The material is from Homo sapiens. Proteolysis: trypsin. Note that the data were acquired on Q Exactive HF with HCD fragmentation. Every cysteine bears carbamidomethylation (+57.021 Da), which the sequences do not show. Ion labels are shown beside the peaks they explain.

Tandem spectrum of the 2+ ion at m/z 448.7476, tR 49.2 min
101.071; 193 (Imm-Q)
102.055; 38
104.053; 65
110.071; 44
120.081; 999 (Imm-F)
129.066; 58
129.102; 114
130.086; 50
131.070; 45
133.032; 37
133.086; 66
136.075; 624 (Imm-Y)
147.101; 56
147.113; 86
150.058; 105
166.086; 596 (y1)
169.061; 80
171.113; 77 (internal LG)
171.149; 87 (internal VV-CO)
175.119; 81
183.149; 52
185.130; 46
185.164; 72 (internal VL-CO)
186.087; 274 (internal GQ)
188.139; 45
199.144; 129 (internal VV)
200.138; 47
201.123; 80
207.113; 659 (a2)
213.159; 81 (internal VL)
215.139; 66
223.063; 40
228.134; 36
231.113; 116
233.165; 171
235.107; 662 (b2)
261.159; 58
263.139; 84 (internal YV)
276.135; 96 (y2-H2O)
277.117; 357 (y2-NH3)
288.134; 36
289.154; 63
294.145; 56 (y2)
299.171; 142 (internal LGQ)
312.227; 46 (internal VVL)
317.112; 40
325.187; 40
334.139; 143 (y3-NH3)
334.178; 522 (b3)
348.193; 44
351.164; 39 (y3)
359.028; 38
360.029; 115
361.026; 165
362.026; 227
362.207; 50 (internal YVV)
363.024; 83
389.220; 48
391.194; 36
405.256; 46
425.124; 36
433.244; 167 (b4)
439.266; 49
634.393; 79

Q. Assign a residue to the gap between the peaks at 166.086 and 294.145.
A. The gap equals 128.059 and corresponds to glutamine (Q), which has a residue mass of 128.059.

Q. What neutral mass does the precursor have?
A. Computed: 895.481 Da. Method: (m/z − 1.00728) × 2.

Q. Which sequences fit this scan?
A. AYVVLGQF - 98%

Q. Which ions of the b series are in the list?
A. b2, b3 and b4.

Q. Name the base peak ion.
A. m/z 120.081 represents Imm-F, namely the immonium ion of phenylalanine.

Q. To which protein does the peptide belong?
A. Barrier-to-autointegration factor (BANF1, O75531), residues 42 to 49.